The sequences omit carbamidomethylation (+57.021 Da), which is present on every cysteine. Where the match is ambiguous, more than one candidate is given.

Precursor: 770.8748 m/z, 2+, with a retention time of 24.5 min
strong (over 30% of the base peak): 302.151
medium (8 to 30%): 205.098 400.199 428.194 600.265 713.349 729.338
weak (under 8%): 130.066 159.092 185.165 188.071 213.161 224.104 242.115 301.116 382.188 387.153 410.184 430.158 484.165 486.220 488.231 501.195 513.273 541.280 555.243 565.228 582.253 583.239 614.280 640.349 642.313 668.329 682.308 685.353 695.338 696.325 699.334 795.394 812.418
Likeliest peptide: IVNGEEAVPGSWPW (prob. 99%)
PTMs: none | Calculated monoisotopic mass: 1539.7358 Da | Error: -0.5 ppm | Share of listed intensity explained: 75% | Backbone bonds with an ion: 8 of 13 | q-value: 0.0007 | Measured neutral mass: 1539.735 Da | Peptide ends: one end was not made by the enzyme
Assignments: y1+ = 205.098, y2+ = 302.151, y3+ = 488.231, y6+ = 729.338, b2+ = 213.161, b5+ = 513.273, b6+ = 642.313, b7+ = 713.349, b8+ = 812.418, y5-H2O+ = 614.280, b7-H2O+ = 695.338, b7-NH3+ = 696.325, b8-NH3+ = 795.394, a2+ = 185.165, a7+ = 685.353, int. PGS-H2O = 224.104, int. PGS = 242.115, int. NGE = 301.116, int. GEEA = 387.153, int. PGSW = 428.194, int. NGEE = 430.158, immonium W = 159.092

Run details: The sample originates from Homo sapiens. Experimental condition: material: sperm; extract: acid-extracted protamines, gel bands of protamine 1 and 2. The protease used was chymotrypsin. Acquired on Orbitrap Fusion Lumos.